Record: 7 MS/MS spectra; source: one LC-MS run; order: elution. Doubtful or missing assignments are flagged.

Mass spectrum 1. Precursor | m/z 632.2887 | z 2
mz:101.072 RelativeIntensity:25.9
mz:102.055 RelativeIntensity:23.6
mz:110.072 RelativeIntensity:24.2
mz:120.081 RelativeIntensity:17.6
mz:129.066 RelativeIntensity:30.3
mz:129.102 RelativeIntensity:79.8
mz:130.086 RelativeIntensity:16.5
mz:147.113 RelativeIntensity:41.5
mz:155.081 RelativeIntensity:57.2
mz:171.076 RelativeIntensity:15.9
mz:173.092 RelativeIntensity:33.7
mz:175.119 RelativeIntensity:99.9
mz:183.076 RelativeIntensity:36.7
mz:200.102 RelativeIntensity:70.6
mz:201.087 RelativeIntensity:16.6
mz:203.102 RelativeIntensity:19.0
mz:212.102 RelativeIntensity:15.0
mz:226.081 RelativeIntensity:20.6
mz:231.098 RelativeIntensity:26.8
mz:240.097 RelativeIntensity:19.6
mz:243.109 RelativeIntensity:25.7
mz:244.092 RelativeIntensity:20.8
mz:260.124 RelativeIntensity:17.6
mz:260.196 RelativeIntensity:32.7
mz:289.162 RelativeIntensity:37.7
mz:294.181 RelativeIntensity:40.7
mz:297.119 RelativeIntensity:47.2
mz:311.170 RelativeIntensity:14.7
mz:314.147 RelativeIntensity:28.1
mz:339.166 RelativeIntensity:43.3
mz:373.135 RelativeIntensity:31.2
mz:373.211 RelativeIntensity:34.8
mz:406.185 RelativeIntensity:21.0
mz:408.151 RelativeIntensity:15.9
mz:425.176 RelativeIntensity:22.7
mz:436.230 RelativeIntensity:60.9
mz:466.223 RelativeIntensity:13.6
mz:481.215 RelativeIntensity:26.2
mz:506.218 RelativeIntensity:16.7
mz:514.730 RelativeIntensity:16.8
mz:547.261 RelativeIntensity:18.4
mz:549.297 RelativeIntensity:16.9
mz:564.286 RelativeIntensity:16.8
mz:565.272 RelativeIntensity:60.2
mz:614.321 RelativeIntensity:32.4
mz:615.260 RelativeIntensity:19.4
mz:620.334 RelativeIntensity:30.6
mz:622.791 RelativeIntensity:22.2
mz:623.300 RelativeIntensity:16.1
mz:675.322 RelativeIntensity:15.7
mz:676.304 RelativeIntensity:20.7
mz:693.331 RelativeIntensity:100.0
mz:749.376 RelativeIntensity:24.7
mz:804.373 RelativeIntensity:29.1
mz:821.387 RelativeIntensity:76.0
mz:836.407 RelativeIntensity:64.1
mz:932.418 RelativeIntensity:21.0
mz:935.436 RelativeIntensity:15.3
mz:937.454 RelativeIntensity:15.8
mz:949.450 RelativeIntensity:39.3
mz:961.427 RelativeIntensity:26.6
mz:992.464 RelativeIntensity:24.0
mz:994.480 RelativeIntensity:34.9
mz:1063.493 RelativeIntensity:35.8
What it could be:
1. EANQQQQ[Deamidated]FNR [80%]
2. EANQQQ[Deamidated]QFNR [20%]
The fragments leave the site open.
Assignments (first sequence):
175.12  y1
289.16  y2
436.23  y3
565.27  y4
693.33  y5
821.39  y6
949.45  y7
1063.49  y8
201.09  b2
547.26  y4-18
676.30  y5-17
932.42  y7-17
183.08  b2-18
297.12  b3-18
425.18  b4-18
102.06  a1
173.09  a2
314.15  int ANQ
101.07  imm. Q
120.08  imm. F

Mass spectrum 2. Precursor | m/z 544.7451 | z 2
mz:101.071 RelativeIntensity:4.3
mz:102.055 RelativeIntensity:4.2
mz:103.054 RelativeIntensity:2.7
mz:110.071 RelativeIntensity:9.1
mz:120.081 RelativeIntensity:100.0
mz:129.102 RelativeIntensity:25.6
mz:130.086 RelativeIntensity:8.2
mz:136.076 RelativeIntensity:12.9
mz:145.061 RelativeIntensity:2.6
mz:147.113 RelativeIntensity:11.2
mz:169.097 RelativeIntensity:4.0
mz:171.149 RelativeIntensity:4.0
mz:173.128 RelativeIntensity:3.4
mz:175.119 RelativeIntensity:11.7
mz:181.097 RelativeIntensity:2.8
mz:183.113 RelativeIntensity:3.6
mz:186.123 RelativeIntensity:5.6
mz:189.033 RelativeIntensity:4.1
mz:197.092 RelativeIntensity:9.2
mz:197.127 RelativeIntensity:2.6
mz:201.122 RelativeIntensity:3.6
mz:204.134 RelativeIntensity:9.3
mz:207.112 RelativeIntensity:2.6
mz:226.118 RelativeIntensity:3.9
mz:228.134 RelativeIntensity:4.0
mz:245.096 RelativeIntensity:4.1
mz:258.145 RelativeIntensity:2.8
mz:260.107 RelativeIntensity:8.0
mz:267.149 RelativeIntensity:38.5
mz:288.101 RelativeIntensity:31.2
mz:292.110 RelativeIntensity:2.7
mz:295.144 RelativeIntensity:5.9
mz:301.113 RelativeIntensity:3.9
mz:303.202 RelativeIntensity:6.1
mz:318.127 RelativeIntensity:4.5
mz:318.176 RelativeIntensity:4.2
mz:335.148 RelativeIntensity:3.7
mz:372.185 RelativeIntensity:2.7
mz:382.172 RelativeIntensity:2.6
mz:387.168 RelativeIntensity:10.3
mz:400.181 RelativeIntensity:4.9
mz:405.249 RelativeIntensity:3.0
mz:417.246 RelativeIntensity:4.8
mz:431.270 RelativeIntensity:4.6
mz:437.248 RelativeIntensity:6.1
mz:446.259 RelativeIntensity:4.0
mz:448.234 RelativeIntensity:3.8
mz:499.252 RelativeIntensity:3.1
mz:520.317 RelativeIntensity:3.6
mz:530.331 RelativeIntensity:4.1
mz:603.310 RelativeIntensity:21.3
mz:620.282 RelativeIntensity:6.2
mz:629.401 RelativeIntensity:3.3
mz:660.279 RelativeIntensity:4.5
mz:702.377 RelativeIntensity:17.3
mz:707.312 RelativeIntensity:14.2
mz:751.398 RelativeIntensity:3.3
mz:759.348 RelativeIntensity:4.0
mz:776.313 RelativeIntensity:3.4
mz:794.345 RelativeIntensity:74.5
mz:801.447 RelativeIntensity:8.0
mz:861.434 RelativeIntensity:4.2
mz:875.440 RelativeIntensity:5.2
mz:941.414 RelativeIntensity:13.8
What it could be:
1. FFSSD[Carbamidomethyl]IC[Carbamidomethyl]R [90%]
Precursor error: -0.0 ppm
Assignments:
175.12  y1
335.15  y2
448.23  y3
620.28  y4
707.31  y5
794.35  y6
941.41  y7
295.14  b2
382.17  b3
267.15  a2
120.08  imm. F

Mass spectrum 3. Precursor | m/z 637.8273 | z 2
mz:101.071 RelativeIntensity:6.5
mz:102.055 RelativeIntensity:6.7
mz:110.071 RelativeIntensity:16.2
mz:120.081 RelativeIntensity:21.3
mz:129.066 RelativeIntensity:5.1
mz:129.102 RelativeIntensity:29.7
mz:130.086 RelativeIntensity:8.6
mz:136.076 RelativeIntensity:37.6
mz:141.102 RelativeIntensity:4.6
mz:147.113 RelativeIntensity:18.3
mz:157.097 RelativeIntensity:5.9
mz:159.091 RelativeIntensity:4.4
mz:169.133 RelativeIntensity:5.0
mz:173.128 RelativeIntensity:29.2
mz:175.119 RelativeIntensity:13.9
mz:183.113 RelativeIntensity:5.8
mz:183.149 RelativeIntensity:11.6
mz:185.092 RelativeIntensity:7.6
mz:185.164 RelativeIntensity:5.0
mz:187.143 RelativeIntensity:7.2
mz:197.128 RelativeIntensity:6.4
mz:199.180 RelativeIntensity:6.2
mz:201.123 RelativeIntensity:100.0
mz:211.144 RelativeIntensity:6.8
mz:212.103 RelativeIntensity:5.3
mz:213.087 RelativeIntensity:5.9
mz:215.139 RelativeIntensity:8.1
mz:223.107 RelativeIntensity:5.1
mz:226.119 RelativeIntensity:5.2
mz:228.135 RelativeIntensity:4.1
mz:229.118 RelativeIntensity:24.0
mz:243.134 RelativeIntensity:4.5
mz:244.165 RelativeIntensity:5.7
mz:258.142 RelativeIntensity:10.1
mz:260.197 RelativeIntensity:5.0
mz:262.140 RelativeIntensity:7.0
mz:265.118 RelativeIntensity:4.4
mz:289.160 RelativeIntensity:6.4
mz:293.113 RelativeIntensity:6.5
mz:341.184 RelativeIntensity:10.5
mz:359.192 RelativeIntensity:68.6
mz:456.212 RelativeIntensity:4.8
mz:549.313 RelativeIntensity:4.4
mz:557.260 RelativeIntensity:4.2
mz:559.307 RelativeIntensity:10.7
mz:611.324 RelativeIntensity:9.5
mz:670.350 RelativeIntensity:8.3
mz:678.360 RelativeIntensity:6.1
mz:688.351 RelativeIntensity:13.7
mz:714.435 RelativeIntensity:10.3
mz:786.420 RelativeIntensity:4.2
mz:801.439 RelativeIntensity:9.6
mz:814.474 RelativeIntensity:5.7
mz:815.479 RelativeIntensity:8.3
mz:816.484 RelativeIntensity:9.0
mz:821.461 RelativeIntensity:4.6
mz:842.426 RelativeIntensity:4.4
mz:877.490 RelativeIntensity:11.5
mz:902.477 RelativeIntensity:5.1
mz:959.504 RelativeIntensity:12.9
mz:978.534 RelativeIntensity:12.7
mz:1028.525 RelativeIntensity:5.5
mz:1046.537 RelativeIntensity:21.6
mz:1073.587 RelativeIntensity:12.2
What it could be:
1. DLSGTLESIPDK [99%]
Precursor error: -0.1 ppm
Termini: one end was not made by the enzyme
Assignments:
147.11  y1
262.14  y2
359.19  y3
559.31  y5
688.35  y6
801.44  y7
902.48  y8
959.50  y9
1046.54  y10
229.12  b2
129.10  y1-18
130.09  y1-17
341.18  y3-18
1028.53  y10-18
456.21  b5-18
201.12  a2
183.15  int IP-28
185.09  int PD-28
187.14  int TL-28
197.13  int TL-18
211.14  int IP
213.09  int PD
215.14  int TL
243.13  int LE
258.14  int LSG
102.06  imm. E

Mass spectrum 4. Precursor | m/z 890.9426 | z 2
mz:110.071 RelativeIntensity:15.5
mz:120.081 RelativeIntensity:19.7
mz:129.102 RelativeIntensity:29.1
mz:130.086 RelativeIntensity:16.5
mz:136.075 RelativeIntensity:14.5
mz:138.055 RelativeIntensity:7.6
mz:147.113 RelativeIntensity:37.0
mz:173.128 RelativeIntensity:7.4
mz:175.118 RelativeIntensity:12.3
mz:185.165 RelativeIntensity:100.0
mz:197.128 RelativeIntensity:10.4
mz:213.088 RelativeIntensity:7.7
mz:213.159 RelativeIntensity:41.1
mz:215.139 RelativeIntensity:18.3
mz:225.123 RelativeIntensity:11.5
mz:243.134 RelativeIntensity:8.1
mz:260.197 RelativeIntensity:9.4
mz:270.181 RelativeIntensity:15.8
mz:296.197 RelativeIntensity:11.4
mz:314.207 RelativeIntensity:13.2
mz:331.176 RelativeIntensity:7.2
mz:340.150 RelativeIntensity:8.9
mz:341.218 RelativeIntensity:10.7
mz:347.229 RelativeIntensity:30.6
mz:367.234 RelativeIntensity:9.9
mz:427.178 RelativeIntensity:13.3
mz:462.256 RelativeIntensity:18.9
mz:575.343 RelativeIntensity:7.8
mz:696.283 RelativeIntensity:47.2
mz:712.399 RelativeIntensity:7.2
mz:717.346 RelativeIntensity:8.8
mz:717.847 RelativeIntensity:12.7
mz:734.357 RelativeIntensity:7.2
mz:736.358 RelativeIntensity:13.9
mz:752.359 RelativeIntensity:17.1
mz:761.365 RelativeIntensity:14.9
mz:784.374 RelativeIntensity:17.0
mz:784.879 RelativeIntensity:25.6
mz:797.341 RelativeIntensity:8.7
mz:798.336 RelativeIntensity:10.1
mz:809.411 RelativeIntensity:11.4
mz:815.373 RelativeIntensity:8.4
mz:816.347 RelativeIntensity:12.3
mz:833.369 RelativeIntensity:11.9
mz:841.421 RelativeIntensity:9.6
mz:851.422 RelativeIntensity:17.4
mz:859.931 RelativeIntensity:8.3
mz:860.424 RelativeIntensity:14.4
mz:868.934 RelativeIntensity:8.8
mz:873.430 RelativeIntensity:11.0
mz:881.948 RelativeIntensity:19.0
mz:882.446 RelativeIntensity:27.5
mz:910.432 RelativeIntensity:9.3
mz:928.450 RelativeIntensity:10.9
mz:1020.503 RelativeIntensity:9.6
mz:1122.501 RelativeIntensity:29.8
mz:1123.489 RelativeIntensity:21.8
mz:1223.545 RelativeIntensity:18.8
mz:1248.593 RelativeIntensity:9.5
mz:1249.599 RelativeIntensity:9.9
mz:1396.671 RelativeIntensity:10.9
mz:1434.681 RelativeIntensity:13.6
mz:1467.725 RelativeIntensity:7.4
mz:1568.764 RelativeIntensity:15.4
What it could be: unidentified

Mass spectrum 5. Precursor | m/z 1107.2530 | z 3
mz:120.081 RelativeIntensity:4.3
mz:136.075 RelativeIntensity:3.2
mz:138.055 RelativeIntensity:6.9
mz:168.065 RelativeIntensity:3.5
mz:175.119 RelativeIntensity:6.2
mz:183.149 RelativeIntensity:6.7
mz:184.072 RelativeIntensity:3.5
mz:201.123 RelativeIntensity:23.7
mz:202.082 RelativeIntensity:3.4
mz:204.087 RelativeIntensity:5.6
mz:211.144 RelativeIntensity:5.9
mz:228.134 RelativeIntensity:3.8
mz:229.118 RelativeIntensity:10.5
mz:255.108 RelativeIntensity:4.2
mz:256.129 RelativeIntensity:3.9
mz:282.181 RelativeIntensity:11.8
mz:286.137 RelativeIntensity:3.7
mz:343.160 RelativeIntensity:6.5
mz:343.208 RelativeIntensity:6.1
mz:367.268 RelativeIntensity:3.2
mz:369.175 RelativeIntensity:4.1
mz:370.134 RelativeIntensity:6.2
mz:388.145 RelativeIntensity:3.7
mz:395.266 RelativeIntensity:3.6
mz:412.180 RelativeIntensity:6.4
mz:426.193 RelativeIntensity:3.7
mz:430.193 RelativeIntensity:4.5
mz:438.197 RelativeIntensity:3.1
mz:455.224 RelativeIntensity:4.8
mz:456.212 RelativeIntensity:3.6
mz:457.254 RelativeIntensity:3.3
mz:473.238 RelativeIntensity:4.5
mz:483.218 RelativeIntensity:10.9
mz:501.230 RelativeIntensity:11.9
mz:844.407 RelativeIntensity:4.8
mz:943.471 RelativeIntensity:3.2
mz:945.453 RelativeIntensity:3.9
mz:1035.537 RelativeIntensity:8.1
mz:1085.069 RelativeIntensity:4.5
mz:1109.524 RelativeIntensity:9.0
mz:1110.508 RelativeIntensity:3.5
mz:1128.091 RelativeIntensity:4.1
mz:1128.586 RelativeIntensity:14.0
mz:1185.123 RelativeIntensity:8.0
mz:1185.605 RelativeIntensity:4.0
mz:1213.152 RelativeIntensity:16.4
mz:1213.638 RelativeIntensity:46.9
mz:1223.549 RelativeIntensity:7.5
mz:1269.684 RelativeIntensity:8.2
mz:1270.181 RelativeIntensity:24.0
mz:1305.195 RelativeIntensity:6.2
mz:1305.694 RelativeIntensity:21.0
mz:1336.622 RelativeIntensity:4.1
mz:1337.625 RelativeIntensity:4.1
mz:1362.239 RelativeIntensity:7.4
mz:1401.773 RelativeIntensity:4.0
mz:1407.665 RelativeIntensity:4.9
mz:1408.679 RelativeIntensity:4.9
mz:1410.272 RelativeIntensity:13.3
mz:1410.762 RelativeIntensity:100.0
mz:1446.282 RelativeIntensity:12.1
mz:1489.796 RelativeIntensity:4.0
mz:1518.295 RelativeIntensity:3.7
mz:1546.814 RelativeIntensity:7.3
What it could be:
1. DLGGSAPLAIGLSVALGH[Carbamidomethyl]LLAIDYTGC[Carbamidomethyl]GINPAR [65%]
Assignments:
175.12  y1
343.21  y3
457.25  y4
844.41  y8
945.45  y9
473.24  y9^2
1223.55  y11
1336.62  y12
1407.67  y13
1128.09  y21^2
1213.15  y23^2
1269.68  y24^2
1305.20  y25^2
1410.27  y27^2
229.12  b2
286.14  b3
343.16  b4
430.19  b5
501.23  b6
412.18  b5-18
483.22  b6-18
201.12  a2
184.07  int GGS-18
202.08  int GGS
228.13  int LGG
256.13  int SAP
282.18  int APL
395.27  int PLAI
136.08  imm. Y
1270.18  y24^2+i
1337.63  y12+i
1408.68  y13+i

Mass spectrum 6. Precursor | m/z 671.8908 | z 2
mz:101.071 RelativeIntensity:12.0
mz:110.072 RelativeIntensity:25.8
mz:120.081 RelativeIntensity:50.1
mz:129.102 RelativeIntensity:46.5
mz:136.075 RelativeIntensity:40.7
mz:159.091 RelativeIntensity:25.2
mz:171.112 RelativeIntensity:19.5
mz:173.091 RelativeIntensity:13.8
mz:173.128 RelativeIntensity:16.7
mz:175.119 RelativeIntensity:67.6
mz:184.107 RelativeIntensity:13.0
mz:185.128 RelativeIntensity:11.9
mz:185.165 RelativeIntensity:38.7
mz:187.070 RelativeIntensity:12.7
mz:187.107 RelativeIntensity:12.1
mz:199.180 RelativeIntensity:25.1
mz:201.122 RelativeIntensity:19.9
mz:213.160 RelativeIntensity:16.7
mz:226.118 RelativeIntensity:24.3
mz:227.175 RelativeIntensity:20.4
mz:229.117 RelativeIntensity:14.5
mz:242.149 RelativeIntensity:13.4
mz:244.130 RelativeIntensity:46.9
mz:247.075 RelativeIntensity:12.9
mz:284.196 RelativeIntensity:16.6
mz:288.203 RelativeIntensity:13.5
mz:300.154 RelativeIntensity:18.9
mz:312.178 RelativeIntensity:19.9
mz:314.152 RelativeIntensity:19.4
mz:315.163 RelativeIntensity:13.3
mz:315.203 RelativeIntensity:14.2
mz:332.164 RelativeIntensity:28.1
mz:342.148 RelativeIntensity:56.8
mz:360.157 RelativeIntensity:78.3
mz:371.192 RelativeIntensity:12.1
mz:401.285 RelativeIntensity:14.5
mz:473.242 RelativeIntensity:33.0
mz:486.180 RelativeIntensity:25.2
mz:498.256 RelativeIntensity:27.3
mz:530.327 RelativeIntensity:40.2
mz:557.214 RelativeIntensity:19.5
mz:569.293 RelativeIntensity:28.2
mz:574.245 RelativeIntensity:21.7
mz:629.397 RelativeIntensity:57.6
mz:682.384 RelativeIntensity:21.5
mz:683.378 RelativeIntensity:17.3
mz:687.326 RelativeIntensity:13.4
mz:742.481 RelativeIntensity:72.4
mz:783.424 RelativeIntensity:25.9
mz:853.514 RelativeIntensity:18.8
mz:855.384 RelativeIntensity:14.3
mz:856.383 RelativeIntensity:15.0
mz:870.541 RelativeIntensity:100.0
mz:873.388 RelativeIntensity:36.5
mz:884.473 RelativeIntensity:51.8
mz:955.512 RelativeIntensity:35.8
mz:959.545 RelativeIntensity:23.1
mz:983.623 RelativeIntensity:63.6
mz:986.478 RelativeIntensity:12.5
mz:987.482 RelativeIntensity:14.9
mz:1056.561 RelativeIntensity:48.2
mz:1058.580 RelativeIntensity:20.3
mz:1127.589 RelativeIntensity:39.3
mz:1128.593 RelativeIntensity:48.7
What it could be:
1. [Formyl]-MSLLQLVEILR [85%]
Precursor error: -1.5 ppm
Assignments:
175.12  y1
288.20  y2
401.29  y3
530.33  y4
629.40  y5
315.20  y5^2
742.48  y6
870.54  y7
983.62  y8
247.08  b2
360.16  b3
473.24  b4
853.51  y7-17
342.15  b3-18
332.16  a3
101.07  imm. Q

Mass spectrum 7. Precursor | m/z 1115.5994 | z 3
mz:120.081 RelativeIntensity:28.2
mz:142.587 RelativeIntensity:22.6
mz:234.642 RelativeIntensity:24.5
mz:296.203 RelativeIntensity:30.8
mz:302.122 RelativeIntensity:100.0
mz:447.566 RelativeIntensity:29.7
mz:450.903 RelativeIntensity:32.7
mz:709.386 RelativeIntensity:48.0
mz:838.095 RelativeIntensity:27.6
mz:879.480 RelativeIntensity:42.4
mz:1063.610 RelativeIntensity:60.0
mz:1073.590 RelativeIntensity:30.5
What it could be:
1. LLMNPLFMLVVLSQC[Carbamidomethyl]TFSSVIAGLSTFLNK via the M+1 peak [60%]
Assignments:
709.39  y6
879.48  y8
1063.61  y10
1073.59  b9
120.08  imm. F

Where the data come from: The sample under study is from Mus musculus. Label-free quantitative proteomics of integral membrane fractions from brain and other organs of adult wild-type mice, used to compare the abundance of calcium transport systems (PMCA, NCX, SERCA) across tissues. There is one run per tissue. Experimental condition: genotype: wild type; material: lung; extract: integral membrane fraction (carbonate-extracted); time: adult. Enzyme: trypsin.